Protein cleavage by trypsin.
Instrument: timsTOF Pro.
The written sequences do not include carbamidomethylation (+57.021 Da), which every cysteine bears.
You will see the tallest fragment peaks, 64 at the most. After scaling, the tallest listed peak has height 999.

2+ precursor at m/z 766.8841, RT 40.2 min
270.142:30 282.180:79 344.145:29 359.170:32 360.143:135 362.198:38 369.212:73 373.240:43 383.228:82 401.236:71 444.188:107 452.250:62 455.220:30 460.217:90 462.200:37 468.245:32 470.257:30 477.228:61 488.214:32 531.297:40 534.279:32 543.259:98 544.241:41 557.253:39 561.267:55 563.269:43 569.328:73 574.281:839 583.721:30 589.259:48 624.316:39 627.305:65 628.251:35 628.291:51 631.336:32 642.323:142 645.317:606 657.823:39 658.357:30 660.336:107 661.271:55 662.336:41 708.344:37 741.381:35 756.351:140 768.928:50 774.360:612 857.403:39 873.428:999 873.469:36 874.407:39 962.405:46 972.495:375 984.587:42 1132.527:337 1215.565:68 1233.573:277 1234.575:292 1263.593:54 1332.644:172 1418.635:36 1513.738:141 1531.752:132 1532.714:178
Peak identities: 282.180 = b3-18, 362.198 = y3, 373.240 = a4, 383.228 = b4-18, 401.236 = b4, 460.217 = VTCV internal, 462.200 = TVTC internal, 477.228 = y4, 488.214 = CVVE internal, 543.259 = b5-18, 557.253 = y5-17, 561.267 = b5, 574.281 = y5, 627.305 = y6-18, 628.291 = y6-17, 642.323 = b6-18, 645.317 = y6, 657.823 = y12-18^2+, 660.336 = b6, 708.344 = y13-18^2+, 756.351 = y7-18, 774.360 = y7, 873.428 = y8, 972.495 = y9, 1132.527 = y10, 1215.565 = y11-18, 1233.573 = y11, 1234.575 = y11 M+1, 1332.644 = y12
Candidates, best first:
1. VTVTCVVEAPDNTK, 99%
Elemental formula: C64H109N17O24S
Monoisotopic mass: 1531.7552 Da
Mass error: -1.0 ppm
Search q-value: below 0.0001
Stretches of unproven order: V1-T2, N12-K14